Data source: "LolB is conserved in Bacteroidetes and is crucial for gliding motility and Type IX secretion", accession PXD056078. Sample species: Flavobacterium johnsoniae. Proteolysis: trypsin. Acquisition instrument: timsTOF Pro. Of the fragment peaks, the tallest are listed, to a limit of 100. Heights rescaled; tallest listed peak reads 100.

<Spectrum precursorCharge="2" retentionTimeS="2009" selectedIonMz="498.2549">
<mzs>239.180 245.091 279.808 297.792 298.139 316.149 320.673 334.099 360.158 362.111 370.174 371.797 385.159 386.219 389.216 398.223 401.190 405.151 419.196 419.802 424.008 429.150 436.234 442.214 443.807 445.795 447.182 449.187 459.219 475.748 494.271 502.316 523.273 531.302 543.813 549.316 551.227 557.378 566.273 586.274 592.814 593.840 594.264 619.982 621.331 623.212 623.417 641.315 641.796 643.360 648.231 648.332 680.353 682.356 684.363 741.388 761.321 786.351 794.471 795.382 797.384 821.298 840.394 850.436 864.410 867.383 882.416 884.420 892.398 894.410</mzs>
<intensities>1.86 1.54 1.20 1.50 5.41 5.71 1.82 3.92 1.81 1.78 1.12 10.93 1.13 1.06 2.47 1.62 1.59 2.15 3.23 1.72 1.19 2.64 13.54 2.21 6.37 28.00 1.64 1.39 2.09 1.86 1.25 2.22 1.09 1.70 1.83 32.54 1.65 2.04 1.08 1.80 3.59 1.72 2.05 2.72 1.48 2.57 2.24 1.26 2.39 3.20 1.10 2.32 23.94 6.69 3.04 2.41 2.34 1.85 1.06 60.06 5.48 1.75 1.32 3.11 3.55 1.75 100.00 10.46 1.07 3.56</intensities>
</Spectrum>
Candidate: ISDMLFNR [high, 99%]
Modified residues: none; Elemental formula: C43H70N12O13S; Matched intensity: 60%; Bond coverage: 5 of 7; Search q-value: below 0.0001; Organism: Flavobacterium johnsoniae; Measured neutral mass: 994.495 Da; Residues whose order the peaks leave open: F6-R8
Peak identities:
| m/z | ion |
|---|---|
| 436.234 | y3 |
| 549.316 | y4 |
| 680.353 | y5 |
| 795.382 | y6 |
| 882.416 | y7 |
| 316.149 | b3 |
| 447.182 | b4 |
| 419.196 | y3-NH3 |
| 531.302 | y4-H2O |
| 864.410 | y7-H2O |
| 298.139 | b3-H2O |
| 360.158 | internal-DML |